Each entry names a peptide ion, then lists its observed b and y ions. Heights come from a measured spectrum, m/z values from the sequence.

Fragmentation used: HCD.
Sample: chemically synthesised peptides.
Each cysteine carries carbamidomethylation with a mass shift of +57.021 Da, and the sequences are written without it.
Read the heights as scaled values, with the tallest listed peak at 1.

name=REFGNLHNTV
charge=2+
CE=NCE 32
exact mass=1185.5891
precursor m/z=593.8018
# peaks
110.071  0.62 [immonium H]
219.134  0.05 [y2]
286.151  0.02 [b2]
302.646  0.02 [b5++]
333.177  0.03 [y3]
427.717  0.56 [b7++]
433.219  0.02 [b3]
470.236  0.07 [y4]
484.738  0.81 [b8++]
490.241  0.02 [b4]
535.262  0.27 [b9++]
583.320  0.02 [y5]
604.284  0.29 [b5]
717.368  1.00 [b6]
854.427  0.42 [b7]
968.470  0.03 [b8]

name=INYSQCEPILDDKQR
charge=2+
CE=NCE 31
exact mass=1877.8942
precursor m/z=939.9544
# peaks
175.119  0.07 [y1]
228.134  0.40 [b2]
303.178  0.06 [y2]
391.198  0.13 [b3]
431.272  0.21 [y3]
478.230  0.05 [b4]
492.777  0.03 [y8++]
546.299  0.23 [y4]
606.288  0.04 [b5]
637.314  0.04 [y10++]
661.326  0.19 [y5]
701.343  0.05 [y11++]
744.859  0.16 [y12++]
766.319  0.04 [b6]
774.410  0.21 [y6]
826.391  0.23 [y13++]
883.412  0.16 [y14++]
887.495  0.05 [y7]
895.361  0.05 [b7]
984.547  1.00 [y8]
1105.498  0.03 [b9]
1113.590  0.25 [y9]
1273.620  0.37 [y10]
1333.609  0.01 [b11]
1401.679  0.12 [y11]
1488.711  0.19 [y12]
1651.774  0.05 [y13]

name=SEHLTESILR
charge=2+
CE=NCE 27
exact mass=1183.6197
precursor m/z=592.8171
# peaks
175.119  0.07 [y1]
217.082  0.04 [b2]
288.203  0.02 [y2]
354.141  0.47 [b3]
401.287  0.02 [y3]
449.219  0.01 [b8++]
467.225  0.19 [b4]
484.780  1.00 [y8++]
488.319  0.10 [y4]
549.301  0.07 [y9++]
568.273  0.06 [b5]
617.362  0.17 [y5]
697.315  0.03 [b6]
718.409  0.78 [y6]
784.347  0.02 [b7]
831.493  0.66 [y7]
897.431  0.02 [b8]
968.552  0.14 [y8]
1010.515  0.02 [b9]

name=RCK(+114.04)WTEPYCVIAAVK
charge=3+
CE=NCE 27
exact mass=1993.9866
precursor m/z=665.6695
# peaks
147.113  0.14 [y1]
246.181  0.04 [y2]
317.139  0.02 [b2]
317.218  0.05 [y3]
373.182  0.09 [b4++]
380.723  0.05 [y7++]
388.255  0.10 [y4]
423.706  0.11 [b5++]
462.255  0.04 [y8++]
488.227  0.28 [b6++]
501.340  0.13 [y5]
510.781  1.00 [y9++]
536.753  0.08 [b7++]
559.277  0.07 [b3]
600.408  0.16 [y6]
618.285  0.08 [b8++]
698.300  0.06 [b9++]
745.356  0.17 [b4]
747.834  0.06 [b10++]
760.439  0.43 [y7]
839.895  0.03 [b12++]
846.404  0.17 [b5]
875.414  0.05 [b13++]
923.502  0.26 [y8]
975.447  0.71 [b6]
1020.555  0.91 [y9]
1149.597  0.11 [y10]
1250.645  0.04 [y11]

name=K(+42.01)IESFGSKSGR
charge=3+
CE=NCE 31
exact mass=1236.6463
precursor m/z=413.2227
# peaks
175.119  0.13 [y1]
224.137  0.05 [y4++]
232.140  0.11 [y2]
267.653  0.05 [y5++]
284.197  0.14 [b2]
296.164  0.29 [y6++]
319.172  0.62 [y3]
369.698  0.60 [y7++]
413.214  0.66 [y8++]
447.267  0.29 [y4]
477.736  0.72 [y9++]
500.271  0.05 [b4]
534.299  0.48 [y5]
591.321  1.00 [y6]
738.389  0.26 [y7]
825.421  0.63 [y8]
954.464  0.15 [y9]

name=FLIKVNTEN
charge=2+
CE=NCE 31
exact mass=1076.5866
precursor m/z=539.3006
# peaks
133.061  1.00 [y1]
261.160  0.61 [b2]
262.103  0.06 [y2]
363.151  0.05 [y3]
374.244  0.07 [b3]
408.753  0.02 [b7++]
477.194  0.05 [y4]
502.339  0.04 [b4]
576.262  0.05 [y5]
601.407  0.12 [b5]
704.357  0.27 [y6]
715.450  0.11 [b6]
816.498  0.16 [b7]
817.441  0.68 [y7]
930.525  0.09 [y8]
945.540  0.11 [b8]

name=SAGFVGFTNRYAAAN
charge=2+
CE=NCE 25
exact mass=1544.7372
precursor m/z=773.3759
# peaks
133.061  0.20 [y1]
159.076  0.08 [b2]
204.098  0.20 [y2]
216.098  0.19 [b3]
275.135  0.16 [y3]
346.172  0.06 [y4]
363.166  0.56 [b4]
462.235  0.36 [b5]
509.235  0.03 [y5]
519.256  0.08 [b6]
592.296  0.06 [y11++]
600.793  0.04 [b11++]
636.312  0.17 [b12++]
665.337  0.05 [y6]
665.831  0.02 [y12++]
666.325  0.07 [b7]
671.831  0.26 [b13++]
694.341  0.03 [y13++]
707.349  0.15 [b14++]
767.372  0.02 [b8]
779.379  0.12 [y7]
880.427  0.25 [y8]
881.415  0.14 [b9]
1027.496  0.18 [y9]
1037.516  0.07 [b10]
1084.517  1.00 [y10]
1183.585  0.37 [y11]
1200.580  0.08 [b11]
1271.617  0.21 [b12]
1330.654  0.01 [y12]
1342.654  0.14 [b13]
1387.675  0.02 [y13]
1413.691  0.04 [b14]

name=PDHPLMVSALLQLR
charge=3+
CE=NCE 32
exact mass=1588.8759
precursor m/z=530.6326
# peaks
175.119  0.11 [y1]
265.176  0.05 [y4++]
280.645  0.10 [b5++]
288.203  0.11 [y2]
321.719  0.05 [y5++]
346.165  0.14 [b6++]
350.146  0.18 [b3]
395.699  0.04 [b7++]
416.262  0.51 [y3]
439.215  0.07 [b8++]
447.199  0.03 [b4]
474.734  0.04 [b9++]
529.346  1.00 [y4]
560.283  0.34 [b5]
642.430  0.59 [y5]
691.323  0.51 [b6]
713.467  0.38 [y6]
790.392  0.15 [b7]
800.499  0.72 [y7]
877.424  0.08 [b8]
899.567  0.11 [y8]
948.461  0.24 [b9]
1030.608  0.03 [y9]
1061.545  0.08 [b10]

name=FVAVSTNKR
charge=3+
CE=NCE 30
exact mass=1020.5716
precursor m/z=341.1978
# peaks
175.119  0.18 [y1]
247.144  0.06 [b2]
259.656  0.03 [y4++]
303.172  0.24 [y5++]
303.214  0.04 [y2]
352.706  0.13 [y6++]
388.225  0.15 [y7++]
417.250  0.10 [b4]
437.759  0.03 [y8++]
518.305  0.15 [y4]
605.337  1.00 [y5]
704.405  0.19 [y6]
775.442  0.09 [y7]

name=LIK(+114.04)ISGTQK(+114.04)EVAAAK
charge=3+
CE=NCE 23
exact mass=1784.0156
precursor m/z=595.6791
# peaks
147.113  0.04 [y1]
218.150  0.03 [y2]
227.175  0.16 [b2]
289.187  0.04 [y3]
360.224  0.05 [y4]
415.740  0.04 [y7++]
459.293  0.04 [y5]
469.313  0.11 [b3]
479.769  0.04 [y8++]
530.293  0.02 [y9++]
558.804  0.06 [y10++]
582.397  0.06 [b4]
588.335  0.08 [y6]
599.351  0.05 [b9++]
602.320  0.15 [y11++]
658.862  0.24 [y12++]
669.429  0.02 [b5]
748.925  0.02 [b12++]
779.931  1.00 [y13++]
819.962  0.03 [b14++]
827.499  0.03 [b7]
830.473  0.06 [y7]
836.473  0.12 [y14++]
955.557  0.02 [b8]
1203.633  0.03 [y11]

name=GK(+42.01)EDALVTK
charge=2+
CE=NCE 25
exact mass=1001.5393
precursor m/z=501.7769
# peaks
147.113  0.05 [y1]
228.134  0.52 [b2]
248.160  0.18 [y2]
347.229  0.08 [y3]
357.177  0.09 [b3]
460.313  0.04 [y4]
472.204  0.02 [b4]
473.266  0.13 [y8++]
531.350  0.07 [y5]
543.241  0.02 [b5]
646.377  0.27 [y6]
656.325  0.04 [b6]
755.393  0.05 [b7]
775.420  1.00 [y7]
856.441  0.02 [b8]

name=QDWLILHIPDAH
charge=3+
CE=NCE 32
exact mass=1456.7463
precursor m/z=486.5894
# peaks
156.077  0.62 [y1]
227.114  0.52 [y2]
244.093  0.06 [b2]
342.141  0.08 [y3]
345.172  0.40 [y6++]
401.714  0.22 [y7++]
430.172  0.04 [b3]
439.194  1.00 [y4]
458.256  0.19 [y8++]
514.798  0.13 [y9++]
543.256  0.02 [b4]
552.278  0.30 [y5]
607.838  0.05 [y10++]
656.340  0.02 [b5]
689.337  0.15 [y6]
802.421  0.08 [y7]
915.505  0.04 [y8]

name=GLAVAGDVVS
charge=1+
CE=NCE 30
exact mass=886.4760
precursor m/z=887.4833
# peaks
171.113  0.32 [b2]
205.118  0.08 [y2]
242.150  1.00 [b3]
341.218  0.56 [b4]
412.255  0.27 [b5]
584.304  0.55 [b7]
683.372  0.46 [b8]
782.441  0.11 [b9]